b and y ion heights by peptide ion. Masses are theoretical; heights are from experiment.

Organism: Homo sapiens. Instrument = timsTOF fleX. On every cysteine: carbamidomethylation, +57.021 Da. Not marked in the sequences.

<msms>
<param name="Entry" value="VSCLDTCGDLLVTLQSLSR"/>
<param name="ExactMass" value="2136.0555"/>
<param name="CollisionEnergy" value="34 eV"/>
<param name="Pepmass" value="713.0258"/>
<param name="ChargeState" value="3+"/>
<mzs>804.4574 903.5258 1008.3761 1016.6099 1121.4602 1129.6940 1234.5442</mzs>
<intensities>23 60 100 22 36 29 9</intensities>
<label>"y7" "y8" "b9" "y9" "b10" "y10" "b11"</label>
</msms>

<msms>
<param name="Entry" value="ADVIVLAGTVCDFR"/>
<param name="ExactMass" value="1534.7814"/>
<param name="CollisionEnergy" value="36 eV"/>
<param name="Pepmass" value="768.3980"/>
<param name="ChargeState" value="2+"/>
<mzs>797.3610 854.3825 925.4196 939.5510 1038.5037 1137.5721</mzs>
<intensities>13 72 43 26 100 58</intensities>
<label>"y6" "y7" "y8" "b10" "y9" "y10"</label>
</msms>

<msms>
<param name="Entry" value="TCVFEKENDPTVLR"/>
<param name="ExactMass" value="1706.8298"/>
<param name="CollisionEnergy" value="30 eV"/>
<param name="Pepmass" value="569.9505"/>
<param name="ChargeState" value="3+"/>
<mzs>585.3719 723.8830 814.4418 943.4843 1008.4455 1071.5793 1123.4724 1200.6219</mzs>
<intensities>50 89 70 100 56 73 86 37</intensities>
<label>"y5" "y12^2" "y7" "y8" "b8" "y9" "b9" "y10"</label>
</msms>

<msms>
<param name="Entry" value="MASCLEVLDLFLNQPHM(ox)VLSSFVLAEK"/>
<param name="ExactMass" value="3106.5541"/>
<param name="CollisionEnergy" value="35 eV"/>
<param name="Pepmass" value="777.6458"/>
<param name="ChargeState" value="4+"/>
<mzs>801.4214 858.4429 880.4775 904.4267 914.9849 988.5192 993.5615 1019.4536 1045.0612 1102.5746 1114.5492 1132.5377 1416.7103</mzs>
<intensities>53 46 51 30 33 43 25 100 54 9 9 39 21</intensities>
<label>"y14^2" "y15^2" "y8" "b8" "y16^2" "y17^2" "y9" "b9" "y18^2" "y19^2" "b19^2" "b10" "b25^2"</label>
</msms>

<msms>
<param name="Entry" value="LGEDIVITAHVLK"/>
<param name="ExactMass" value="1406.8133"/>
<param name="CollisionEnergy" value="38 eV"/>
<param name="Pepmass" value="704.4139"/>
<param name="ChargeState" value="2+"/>
<mzs>781.4930 880.5615 993.6455 1049.5626 1108.6725</mzs>
<intensities>87 40 100 49 40</intensities>
<label>"y7" "y8" "y9" "b10" "y10"</label>
</msms>